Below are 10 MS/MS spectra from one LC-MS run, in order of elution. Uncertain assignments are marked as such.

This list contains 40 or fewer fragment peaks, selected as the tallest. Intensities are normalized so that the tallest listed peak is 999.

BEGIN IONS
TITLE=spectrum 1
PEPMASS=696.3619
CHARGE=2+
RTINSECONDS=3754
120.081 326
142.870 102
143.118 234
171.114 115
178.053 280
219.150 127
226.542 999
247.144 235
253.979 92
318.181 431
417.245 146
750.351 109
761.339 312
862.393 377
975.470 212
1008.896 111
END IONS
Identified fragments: {"y8": 761.339, "y9 +T": 862.393, "y10 +L": 975.470, "b2 +AV": 171.114, "b3 +F": 318.181, "b4 +V": 417.245, "a2": 143.118, "int. VF-CO": 219.150, "int. VF": 247.144, "immonium F": 120.081}
Candidate peptides:
- AVFVLTGGVDDNGK [0.90]
Elemental formula: C61H98N16O21; Monoisotopic mass: 1390.7092 Da; Mass error: +0.0 ppm; Intensity explained: 60%; Neutral mass: 1390.709 Da

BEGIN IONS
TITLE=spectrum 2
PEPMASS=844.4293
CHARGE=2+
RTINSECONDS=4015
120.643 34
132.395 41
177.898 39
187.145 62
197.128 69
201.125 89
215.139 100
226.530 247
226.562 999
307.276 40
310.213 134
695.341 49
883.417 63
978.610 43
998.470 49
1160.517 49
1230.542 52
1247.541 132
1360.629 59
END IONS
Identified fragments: {"y6": 695.341, "y8 +ST": 883.417, "y10 +YN": 1160.517, "y11 +S": 1247.541, "y12 +L": 1360.629, "b2 +IT": 215.139, "y11-NH3": 1230.542, "b2-H2O": 197.128, "b3-H2O": 310.213, "a2": 187.145}
Candidate peptides:
- ITILSYNSTTGNFEK [0.90]
Elemental formula: C75H118N18O26; Monoisotopic mass: 1686.8465 Da; Mass error: -1.4 ppm; Intensity explained: 33%; Neutral mass: 1686.844 Da

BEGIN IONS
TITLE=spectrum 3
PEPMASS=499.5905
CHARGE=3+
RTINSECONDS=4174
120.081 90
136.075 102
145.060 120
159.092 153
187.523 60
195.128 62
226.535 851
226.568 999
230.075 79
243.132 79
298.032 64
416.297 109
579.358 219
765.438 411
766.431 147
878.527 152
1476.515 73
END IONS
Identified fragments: {"y3 +LRK": 416.297, "y4 +Y": 579.358, "y5 +W": 765.438, "y6 +I": 878.527, "b3 +DGG": 230.075, "a2": 145.060, "immonium Y": 136.075, "immonium W": 159.092}
Candidate peptides:
- DGGM(ox)EIIWYLRK [0.45]
- DGGM(ox)EIIWYIRK [0.45]
These differ only by I and L, which have the same mass.
Neutral mass: 1495.750 Da

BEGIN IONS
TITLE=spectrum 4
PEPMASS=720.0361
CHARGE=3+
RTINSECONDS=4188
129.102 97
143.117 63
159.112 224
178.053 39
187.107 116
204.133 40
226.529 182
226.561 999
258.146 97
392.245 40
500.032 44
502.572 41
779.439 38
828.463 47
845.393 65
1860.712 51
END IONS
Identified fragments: {"y2 +GK": 204.133, "b2 +SV": 187.107, "b3 +A": 258.146, "y1-H2O": 129.102, "a2": 159.112}
Candidate peptides:
- SVAVLLEYDGKTGSELYEGK [0.60]
- something else [0.40]
Neutral mass: 2157.086 Da

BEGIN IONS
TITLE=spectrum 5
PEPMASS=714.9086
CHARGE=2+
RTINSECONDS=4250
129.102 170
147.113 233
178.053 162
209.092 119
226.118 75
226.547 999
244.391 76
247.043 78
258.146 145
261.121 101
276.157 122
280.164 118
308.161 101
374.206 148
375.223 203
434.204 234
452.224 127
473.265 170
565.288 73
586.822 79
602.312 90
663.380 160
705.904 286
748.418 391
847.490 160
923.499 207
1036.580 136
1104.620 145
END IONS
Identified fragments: {"y1 +K": 147.113, "y2 +E": 276.157, "y3 +V": 375.223, "y6 +PYI": 748.418, "y7 +V": 847.490, "y10 +SGI": 1104.620, "b2 +QP": 226.118, "y1-H2O": 129.102, "y2-H2O": 258.146, "b2-NH3": 209.092, "b3-NH3": 308.161, "b6-NH3": 565.288, "b7-H2O": 663.380, "b9-H2O": 923.499, "b10-H2O": 1036.580, "p-H2O++": 705.904, "int. PY": 261.121, "int. PYI": 374.206}
Candidate peptides:
- QPVSGIVPYIVEK [0.99]
Elemental formula: C67H109N15O19; Monoisotopic mass: 1427.8024 Da; Mass error: +0.2 ppm; Intensity explained: 58%; Protein match: Carboxypeptidase regulatory-like domain-containing protein (CBS1_04235, A0ABX5QRC4); Neutral mass: 1427.803 Da

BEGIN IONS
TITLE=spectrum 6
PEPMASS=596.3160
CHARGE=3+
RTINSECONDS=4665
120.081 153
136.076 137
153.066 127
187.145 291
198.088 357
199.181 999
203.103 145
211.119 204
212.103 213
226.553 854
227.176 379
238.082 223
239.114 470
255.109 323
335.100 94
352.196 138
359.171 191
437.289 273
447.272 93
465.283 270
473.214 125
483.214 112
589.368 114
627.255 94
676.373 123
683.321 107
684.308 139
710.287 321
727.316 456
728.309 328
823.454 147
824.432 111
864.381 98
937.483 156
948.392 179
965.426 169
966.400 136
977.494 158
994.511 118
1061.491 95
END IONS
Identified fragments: {"b6-H2O": 627.255, "b7-H2O": 728.309, "a2": 203.103, "immonium Y": 136.076}
Candidate peptides:
- TEADEVTYNLHIIIR [0.30]
- TEADEVTYNLHIILR [0.30]
- something else [0.40]
These differ only by I and L, which have the same mass.
Neutral mass: 1785.926 Da

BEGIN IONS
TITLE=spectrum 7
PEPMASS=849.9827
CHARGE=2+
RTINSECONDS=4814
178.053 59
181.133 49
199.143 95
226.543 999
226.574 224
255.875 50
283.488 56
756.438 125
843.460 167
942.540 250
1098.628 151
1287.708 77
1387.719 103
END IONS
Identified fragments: {"y7": 756.438, "y8 +S": 843.460, "y9 +V": 942.540, "y11 +GV": 1098.628, "y14 +TGM": 1387.719, "b2 +VV": 199.143, "b2-H2O": 181.133}
Candidate peptides:
- VVITGMGVVSPLGNSIR [0.90]
Elemental formula: C74H131N21O22S; Monoisotopic mass: 1697.9498 Da; Mass error: +0.6 ppm; Intensity explained: 39%; Neutral mass: 1697.951 Da

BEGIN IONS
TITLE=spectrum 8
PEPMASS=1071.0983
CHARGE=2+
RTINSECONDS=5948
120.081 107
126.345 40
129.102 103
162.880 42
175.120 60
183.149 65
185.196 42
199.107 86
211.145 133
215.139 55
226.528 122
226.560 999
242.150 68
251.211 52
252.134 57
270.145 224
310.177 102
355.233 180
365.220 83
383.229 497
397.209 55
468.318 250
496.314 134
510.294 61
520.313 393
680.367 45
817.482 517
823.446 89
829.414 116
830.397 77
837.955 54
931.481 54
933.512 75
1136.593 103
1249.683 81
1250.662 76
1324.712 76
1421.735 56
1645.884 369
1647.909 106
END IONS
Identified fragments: {"y2 +YK": 310.177, "y4 +PL": 520.313, "y7 +PSL": 817.482, "y10 +GFD": 1136.593, "y11 +L": 1249.683, "y15": 1645.884, "y15++": 823.446, "b2 +IP": 211.145, "b4 +TA": 383.229, "b5 +L": 496.314, "b13": 1324.712, "y1-H2O": 129.102, "b4-H2O": 365.220, "a2": 183.149, "a4": 355.233, "a5": 468.318, "int. PT": 199.107, "int. PTA-H2O": 252.134, "int. PTA": 270.145, "int. LPEG": 397.209, "int. PEGLL": 510.294, "immonium F": 120.081}
Candidate peptides:
- IPTALPEGLLGFDPSLPLYK [0.90]
Elemental formula: C103H161N21O28; Monoisotopic mass: 2140.1820 Da; Mass error: +0.0 ppm; Intensity explained: 64%; Neutral mass: 2140.182 Da

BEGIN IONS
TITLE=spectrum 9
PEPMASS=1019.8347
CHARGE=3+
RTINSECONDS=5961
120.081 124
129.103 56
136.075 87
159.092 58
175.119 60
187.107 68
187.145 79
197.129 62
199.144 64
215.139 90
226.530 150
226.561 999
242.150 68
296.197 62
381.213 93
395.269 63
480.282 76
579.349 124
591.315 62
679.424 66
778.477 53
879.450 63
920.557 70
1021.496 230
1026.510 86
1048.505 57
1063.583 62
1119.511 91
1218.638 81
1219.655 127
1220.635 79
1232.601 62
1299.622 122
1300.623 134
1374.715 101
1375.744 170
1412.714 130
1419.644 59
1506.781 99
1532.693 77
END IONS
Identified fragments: {"y1 +R": 175.119, "y7": 879.450, "y8 +F": 1026.510, "y11 +GTD": 1299.622, "y12 +L": 1412.714, "b10": 1119.511, "b11 +L": 1232.601, "b14 +GEN": 1532.693, "immonium F": 120.081, "immonium Y": 136.075, "y11 iso1": 1300.623}
Candidate peptides:
- AIETAHEYGFLGENILGTDFSFDIEIR [0.90]
Elemental formula: C139H205N33O45; Monoisotopic mass: 3056.4767 Da; Mass error: +1.8 ppm; Intensity explained: 23%; Neutral mass: 3056.482 Da

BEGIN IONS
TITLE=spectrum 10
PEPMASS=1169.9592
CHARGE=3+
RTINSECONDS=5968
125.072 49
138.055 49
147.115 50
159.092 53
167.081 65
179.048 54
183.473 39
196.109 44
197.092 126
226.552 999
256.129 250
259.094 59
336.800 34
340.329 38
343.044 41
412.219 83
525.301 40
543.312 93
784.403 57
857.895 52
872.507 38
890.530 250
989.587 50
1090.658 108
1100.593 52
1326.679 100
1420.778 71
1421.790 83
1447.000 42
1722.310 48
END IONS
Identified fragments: {"y1 +K": 147.115, "y8": 890.530, "y9 +V": 989.587, "y10 +T": 1090.658, "y13 +GSW": 1420.778, "b6": 543.312, "b15": 1326.679, "y8-H2O": 872.507, "b5-H2O": 412.219, "b6-H2O": 525.301, "b16-H2O": 1421.790, "immonium W": 159.092}
Candidate peptides:
- ALSGTLPTAGGATLDIVVTDAYGSWTVPSVFVTLK [0.60]
- something else [0.40]
Neutral mass: 3506.856 Da

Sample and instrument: In terms of species, the sample is from Fervidobacterium changbaicum. Comparative shotgun proteomics of the thermophilic bacterium Fervidobacterium changbaicum CBS-1 grown anaerobically on chicken feather or glucose as sole carbon source. Cellular proteome and exoproteome were analysed to find enzymes involved in feather keratin degradation. Experimental condition: strain: CBS-1; genome: CP026721. The digest was prepared with trypsin. Tandem mass spectra were obtained on Orbitrap Exploris 480.